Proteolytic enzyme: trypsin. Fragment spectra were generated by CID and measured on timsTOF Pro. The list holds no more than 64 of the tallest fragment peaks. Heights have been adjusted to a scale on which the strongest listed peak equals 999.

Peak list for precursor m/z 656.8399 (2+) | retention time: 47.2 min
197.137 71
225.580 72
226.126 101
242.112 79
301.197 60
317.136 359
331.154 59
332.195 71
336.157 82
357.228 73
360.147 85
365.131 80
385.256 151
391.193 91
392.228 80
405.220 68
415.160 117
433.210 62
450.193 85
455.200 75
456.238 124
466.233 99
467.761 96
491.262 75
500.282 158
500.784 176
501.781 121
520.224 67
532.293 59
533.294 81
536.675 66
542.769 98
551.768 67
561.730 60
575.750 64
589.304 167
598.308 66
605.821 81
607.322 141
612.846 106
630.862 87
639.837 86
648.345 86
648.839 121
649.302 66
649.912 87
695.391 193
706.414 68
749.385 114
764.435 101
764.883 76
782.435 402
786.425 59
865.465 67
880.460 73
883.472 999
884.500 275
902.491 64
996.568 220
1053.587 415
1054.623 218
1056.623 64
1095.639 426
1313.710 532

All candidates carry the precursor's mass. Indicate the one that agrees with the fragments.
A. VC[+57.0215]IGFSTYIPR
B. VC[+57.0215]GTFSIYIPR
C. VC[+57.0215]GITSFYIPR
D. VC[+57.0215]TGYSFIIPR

VC[+57.0215]GITSFYIPR, option C. Totals of matched b and y ions: 3 for A, 3 for B, 6 for C and 2 for D.

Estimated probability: 99%
Fragment matches:
y3 385.256
y5 695.391
y6 782.435
y7 883.472
y8 996.568
y9 1053.587
y10^2 607.322
b3 317.136
y7-H2O 865.465
y10-H2O^2 598.308
parent-NH3^2 648.345
int TSF 336.157